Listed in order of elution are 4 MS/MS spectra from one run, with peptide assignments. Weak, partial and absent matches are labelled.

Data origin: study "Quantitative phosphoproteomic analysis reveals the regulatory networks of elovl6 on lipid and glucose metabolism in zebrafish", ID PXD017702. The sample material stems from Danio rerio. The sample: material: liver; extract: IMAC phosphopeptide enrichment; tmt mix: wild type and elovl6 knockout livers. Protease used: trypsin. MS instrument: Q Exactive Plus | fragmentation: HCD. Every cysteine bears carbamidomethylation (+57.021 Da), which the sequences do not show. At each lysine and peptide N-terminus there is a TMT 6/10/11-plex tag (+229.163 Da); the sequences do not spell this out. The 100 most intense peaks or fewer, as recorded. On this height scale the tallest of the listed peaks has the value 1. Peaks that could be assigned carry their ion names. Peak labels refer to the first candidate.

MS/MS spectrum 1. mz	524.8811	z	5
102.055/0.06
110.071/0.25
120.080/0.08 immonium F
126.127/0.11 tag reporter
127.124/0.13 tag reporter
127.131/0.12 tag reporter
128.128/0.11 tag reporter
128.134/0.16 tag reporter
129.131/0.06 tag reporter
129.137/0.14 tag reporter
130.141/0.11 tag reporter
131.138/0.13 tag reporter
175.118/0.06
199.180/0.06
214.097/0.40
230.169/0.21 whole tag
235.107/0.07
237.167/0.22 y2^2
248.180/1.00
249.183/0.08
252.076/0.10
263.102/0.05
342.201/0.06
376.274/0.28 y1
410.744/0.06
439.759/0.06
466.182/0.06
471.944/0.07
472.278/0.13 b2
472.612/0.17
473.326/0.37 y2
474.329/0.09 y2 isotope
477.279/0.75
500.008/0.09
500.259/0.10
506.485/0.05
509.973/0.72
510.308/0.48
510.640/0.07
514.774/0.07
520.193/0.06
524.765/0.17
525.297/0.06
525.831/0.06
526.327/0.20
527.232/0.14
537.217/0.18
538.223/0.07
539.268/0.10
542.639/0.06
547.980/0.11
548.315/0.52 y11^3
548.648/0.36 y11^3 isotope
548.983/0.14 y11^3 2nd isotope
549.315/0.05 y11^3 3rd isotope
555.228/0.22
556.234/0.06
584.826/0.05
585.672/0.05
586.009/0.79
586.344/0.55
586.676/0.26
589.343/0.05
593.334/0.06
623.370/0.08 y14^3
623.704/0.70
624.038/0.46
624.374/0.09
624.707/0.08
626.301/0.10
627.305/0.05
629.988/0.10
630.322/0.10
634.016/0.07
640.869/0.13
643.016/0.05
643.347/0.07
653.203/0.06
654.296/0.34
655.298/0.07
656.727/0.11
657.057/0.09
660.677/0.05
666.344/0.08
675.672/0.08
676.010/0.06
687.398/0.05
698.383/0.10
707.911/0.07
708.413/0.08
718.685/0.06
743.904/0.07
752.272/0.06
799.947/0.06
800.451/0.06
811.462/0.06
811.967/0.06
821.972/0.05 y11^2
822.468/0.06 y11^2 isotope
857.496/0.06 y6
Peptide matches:
1. NQS(+79.97)NGPAPPKFSTPADPK, probability 65%
2. NQSNGPAPPKFS(+79.97)TPADPK, probability 15%
3. NQSNGPAPPKFST(+79.97)PADPK, probability 5%
Organism: Danio rerio

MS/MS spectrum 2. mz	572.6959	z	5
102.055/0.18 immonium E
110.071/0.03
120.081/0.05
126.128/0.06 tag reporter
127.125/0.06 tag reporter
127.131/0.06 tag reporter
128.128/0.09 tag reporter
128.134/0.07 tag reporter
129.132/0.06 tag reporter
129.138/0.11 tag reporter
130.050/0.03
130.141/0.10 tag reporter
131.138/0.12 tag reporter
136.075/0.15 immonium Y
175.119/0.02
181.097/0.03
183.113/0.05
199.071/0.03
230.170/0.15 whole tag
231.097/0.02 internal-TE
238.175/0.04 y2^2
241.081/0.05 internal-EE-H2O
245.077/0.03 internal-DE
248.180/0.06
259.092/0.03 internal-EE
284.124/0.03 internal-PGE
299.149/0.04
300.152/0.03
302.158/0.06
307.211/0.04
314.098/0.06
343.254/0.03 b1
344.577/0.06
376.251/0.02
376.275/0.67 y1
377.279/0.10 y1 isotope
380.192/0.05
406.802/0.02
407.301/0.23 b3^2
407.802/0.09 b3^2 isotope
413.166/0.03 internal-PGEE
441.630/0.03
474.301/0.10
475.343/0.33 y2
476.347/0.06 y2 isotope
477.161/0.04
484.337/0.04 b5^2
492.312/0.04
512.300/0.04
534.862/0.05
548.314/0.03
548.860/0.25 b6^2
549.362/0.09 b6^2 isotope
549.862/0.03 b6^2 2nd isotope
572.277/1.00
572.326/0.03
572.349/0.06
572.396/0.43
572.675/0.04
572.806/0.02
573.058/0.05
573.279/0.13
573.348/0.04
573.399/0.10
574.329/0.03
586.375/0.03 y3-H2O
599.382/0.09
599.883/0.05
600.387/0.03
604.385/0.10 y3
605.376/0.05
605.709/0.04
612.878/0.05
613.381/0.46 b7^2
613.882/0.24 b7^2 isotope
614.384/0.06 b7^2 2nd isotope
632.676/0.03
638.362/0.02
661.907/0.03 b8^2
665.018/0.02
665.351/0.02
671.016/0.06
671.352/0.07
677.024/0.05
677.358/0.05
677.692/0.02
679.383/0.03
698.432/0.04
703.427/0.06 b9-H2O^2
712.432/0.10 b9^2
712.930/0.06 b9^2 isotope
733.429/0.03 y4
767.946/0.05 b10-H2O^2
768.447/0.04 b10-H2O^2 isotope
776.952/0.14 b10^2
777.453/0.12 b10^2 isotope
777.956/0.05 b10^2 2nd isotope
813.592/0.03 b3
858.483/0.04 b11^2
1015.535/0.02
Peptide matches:
1. LLKPGEEPTEYT(+79.97)DDEEVK, probability 80%
2. LLKPGEEPT(+79.97)EYTDDEEVK, probability 15%
Organism: Danio rerio

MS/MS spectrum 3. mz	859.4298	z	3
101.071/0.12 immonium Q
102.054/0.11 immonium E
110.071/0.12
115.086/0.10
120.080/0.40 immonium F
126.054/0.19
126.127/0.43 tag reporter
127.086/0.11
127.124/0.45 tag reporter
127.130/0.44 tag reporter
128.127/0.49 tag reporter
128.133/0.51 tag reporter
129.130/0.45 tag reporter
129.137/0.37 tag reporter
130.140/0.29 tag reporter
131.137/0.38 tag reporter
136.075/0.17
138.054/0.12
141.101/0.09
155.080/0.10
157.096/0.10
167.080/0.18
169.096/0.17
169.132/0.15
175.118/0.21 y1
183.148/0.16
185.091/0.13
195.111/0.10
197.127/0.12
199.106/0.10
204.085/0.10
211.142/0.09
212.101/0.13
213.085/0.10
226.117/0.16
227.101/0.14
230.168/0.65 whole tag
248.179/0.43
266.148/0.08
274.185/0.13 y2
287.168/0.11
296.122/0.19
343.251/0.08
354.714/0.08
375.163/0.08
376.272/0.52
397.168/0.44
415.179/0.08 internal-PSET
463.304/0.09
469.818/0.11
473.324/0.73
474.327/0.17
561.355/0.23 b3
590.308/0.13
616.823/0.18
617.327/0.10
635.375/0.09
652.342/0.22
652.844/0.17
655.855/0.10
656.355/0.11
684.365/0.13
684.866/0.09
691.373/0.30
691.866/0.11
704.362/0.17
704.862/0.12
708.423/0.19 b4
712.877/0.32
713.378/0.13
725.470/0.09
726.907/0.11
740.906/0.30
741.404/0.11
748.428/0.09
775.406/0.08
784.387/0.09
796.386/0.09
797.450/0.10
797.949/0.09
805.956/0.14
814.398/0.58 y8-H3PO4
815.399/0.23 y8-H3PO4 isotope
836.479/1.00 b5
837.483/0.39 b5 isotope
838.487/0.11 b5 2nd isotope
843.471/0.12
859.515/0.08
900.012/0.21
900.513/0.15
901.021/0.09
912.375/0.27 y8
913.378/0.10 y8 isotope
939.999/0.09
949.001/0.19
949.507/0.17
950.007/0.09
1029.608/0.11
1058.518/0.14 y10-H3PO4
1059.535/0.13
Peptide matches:
1. AFIFQPSETAVMIPEAS(+79.97)SSVR, probability 35%
2. AFIFQPSETAVMIPEASSS(+79.97)VR, probability 30%
3. AFIFQPSETAVMIPEASS(+79.97)SVR, probability 25%
Organism: Danio rerio

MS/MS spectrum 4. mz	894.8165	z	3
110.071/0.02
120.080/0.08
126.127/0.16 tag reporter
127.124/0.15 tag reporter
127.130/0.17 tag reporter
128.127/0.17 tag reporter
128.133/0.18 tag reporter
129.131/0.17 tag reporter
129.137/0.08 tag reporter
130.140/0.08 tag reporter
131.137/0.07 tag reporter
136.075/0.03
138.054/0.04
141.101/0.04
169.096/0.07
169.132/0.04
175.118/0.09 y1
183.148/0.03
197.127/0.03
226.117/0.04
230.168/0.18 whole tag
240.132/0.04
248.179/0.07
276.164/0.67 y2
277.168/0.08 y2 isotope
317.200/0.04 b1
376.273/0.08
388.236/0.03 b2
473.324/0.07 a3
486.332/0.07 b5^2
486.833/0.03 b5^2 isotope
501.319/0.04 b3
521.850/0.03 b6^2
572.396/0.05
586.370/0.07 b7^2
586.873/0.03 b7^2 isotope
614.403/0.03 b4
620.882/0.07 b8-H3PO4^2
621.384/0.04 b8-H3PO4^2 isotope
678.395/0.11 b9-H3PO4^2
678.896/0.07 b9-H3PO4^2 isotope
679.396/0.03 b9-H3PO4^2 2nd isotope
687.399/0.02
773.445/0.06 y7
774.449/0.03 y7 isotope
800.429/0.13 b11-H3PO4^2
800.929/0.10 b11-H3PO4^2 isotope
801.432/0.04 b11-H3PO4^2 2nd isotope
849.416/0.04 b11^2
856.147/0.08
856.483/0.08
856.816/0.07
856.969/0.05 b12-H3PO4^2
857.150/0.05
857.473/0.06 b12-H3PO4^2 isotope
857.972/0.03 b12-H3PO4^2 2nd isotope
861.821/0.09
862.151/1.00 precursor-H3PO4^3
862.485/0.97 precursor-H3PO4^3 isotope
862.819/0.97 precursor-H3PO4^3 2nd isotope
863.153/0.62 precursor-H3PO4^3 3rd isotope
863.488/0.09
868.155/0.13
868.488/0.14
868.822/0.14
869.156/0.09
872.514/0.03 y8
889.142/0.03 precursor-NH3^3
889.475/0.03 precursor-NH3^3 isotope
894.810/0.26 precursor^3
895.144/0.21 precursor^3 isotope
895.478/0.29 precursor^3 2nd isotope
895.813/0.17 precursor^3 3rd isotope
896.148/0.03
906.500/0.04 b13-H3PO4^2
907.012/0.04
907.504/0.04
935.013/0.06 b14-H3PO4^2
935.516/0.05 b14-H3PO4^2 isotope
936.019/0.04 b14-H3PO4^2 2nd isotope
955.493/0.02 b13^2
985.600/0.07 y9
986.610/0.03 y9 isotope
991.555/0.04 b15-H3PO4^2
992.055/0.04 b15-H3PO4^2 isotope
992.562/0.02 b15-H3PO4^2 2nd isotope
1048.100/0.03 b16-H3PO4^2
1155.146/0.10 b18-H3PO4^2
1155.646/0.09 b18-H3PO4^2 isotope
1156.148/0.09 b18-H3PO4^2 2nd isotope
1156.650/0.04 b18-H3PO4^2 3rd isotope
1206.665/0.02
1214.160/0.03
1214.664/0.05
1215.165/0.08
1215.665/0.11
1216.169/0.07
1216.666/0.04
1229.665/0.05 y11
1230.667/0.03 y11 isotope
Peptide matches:
1. SALLKAES(+79.97)DEDLVGLLVDTR, probability 99%
Modified residues: phosphorylation on S8
Calculated mass: 2681.4294 Da
Backbone bonds with an ion: 13 of 19
Organism: Danio rerio